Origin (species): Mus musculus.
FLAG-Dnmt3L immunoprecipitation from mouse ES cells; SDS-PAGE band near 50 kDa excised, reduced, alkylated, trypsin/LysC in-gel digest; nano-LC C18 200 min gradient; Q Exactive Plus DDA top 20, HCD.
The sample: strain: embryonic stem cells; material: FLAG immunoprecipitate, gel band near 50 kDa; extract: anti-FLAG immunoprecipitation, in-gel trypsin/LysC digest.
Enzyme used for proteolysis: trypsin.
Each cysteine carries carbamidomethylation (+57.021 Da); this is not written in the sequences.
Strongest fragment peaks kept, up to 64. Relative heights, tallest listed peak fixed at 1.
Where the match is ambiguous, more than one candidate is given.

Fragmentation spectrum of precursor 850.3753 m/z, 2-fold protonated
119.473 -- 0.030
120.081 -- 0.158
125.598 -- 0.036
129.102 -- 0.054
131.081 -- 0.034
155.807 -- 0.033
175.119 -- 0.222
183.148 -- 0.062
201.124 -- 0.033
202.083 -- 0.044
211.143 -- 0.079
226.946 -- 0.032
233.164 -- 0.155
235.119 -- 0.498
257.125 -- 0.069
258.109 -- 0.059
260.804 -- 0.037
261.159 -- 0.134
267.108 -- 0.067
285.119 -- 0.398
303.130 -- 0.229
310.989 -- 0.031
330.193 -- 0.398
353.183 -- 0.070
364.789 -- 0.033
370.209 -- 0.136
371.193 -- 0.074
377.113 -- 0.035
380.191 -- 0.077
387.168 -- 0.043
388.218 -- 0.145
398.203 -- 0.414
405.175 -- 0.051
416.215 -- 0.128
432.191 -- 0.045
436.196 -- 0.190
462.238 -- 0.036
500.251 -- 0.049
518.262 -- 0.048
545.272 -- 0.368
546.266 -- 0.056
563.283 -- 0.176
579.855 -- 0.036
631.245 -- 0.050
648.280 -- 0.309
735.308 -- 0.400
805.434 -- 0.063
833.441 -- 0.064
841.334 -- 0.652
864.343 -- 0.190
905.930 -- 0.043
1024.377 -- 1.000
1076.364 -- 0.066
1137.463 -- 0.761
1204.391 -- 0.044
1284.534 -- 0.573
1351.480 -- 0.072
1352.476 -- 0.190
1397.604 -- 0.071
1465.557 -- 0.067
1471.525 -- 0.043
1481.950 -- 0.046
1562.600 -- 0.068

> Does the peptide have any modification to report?
No, none.

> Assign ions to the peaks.
120.081 imm. F
175.119 y1
202.083 b3
233.164 internal LF-CO
261.159 internal LF
285.119 b4-H2O
303.130 b4
377.113 internal CES
388.218 a5
398.203 b5-H2O
416.215 b5
436.196 y3
545.272 b6-H2O
563.283 b6
631.245 y5-NH3
648.280 y5
735.308 y6
864.343 y7
1024.377 y8
1137.463 y9
1284.534 y10
1397.604 y11

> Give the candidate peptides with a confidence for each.
SGGTLFICESPDCTR
Confidence: 99%

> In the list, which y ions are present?
y1, y3, y5, y6, y7, y8, y9, y10 and y11.

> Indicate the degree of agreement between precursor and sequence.
Compared with the calculated m/z (850.3744), the error amounts to +1.1 ppm.

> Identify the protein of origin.
DNA (cytosine-5)-methyltransferase 3-like (Dnmt3l, Q9CWR8), residues 135 to 149.

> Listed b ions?
b3, b4, b5 and b6.